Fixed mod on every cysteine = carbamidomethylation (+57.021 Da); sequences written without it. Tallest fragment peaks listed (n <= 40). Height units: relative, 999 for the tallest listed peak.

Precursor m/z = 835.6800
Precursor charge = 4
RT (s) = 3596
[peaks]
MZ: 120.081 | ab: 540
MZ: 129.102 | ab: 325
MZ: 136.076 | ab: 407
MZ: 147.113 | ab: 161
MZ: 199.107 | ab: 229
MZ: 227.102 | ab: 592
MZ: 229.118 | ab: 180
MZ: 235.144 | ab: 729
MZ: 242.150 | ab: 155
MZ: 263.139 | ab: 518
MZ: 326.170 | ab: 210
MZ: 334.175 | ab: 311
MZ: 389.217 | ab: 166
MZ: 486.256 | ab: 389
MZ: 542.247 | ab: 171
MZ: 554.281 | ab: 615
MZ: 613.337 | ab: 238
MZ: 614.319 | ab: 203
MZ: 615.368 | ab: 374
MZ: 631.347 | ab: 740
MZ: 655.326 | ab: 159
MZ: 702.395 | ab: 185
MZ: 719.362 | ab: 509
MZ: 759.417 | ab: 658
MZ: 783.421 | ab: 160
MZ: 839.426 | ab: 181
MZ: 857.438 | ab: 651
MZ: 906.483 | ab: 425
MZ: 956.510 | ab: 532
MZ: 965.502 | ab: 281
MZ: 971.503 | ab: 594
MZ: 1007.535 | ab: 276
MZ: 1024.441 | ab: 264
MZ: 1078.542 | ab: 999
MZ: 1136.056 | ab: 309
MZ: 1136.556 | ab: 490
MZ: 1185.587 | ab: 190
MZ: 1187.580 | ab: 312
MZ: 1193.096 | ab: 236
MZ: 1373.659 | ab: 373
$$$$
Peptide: QLFLEPEVLDPESVELKWSEPNEEELIK, probability 90%
Chemical formula: C152H235N33O51 | Monoisotopic mass: 3338.6810 Da | Backbone bonds with an ion: 12 of 27 | Source protein: Flap endonuclease 1 (FEN1, P39748) | Position in protein: 281-308 | Precursor neutral mass: 3338.691 Da | Stretches of unproven order: Q1-L2, L4-E5, P6-E7, P11-E12, S13-K17, S19-E20, P21-I27
Fragment matches:
- immonium F, 120.081
- y1-H2O, 129.102
- y1, 147.113
- int. EP-CO, 199.107
- int. EP, 227.102
- int. EV, 229.118
- b2, 242.150
- int. PEV, 326.170
- b3, 389.217
- y8++, 486.256
- int. PESVE, 542.247
- int. PEVLD, 554.281
- b5-H2O, 613.337
- b5-NH3, 614.319
- b5, 631.347
- int. PESVEL, 655.326
- y18+++, 719.362
- b7-H2O, 839.426
- b7, 857.438
- b8, 956.510
- y16++, 965.502
- y8, 971.503
- y18++, 1078.542
- y19++, 1136.056
- y19++ isotope, 1136.556
- y10, 1187.580
- y11, 1373.659

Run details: The sample under study is from Homo sapiens. MS2 fragmentation method: HCD.